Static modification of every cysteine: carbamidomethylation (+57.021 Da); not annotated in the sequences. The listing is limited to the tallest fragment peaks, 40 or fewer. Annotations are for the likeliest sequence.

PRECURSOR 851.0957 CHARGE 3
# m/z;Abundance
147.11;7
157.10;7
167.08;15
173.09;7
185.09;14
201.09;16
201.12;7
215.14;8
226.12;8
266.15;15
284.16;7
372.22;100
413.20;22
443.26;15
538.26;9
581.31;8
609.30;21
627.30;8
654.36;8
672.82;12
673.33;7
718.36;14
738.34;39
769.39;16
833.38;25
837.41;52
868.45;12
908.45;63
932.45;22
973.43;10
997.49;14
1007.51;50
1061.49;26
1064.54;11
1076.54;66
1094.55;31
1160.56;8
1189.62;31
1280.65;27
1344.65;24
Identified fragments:
y1: 147.11
y4: 372.22
y5: 443.26
y7: 718.36
y8: 833.38
y9: 932.45
y10: 1061.49
y11: 1160.56
y13: 1344.65
y13²⁺: 672.82
b2: 201.09
b6: 609.30
b7: 738.34
b8: 837.41
b9: 908.45
b10: 1007.51
b11: 1094.55
y2-NH3: 201.12
y7-CH4SO: 654.36
y8-CH4SO: 769.39
y9-CH4SO: 868.45
y10-CH4SO: 997.49
y13-CH4SO: 1280.65
b11-H2O: 1076.54
b12-H2O: 1189.62
a2: 173.09
a6: 581.31
internal PS-CO: 157.10
internal PS-H2O: 167.08
internal PS: 185.09
internal APG: 226.12
internal PSV-H2O: 266.15
internal PSV: 284.16
internal PSVE: 413.20
internal PSVEVD: 627.30
Top hit: AEVTAHEVAVSLPSVEVDM(+15.99)QAPGAK
Assignment confidence: 98%
Chemical formula: C109H179N29O39S
Intensity explained: 95%
Cleavages seen: 16 of 24
Organism: Homo sapiens

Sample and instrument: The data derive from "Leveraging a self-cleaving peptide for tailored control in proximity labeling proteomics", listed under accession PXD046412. The sample under study is from Homo sapiens. Digestion was done with trypsin. The data come from Q Exactive HF. The peak lists were processed by MaxQuant, which moves fragments of known charge to their 1+ m/z.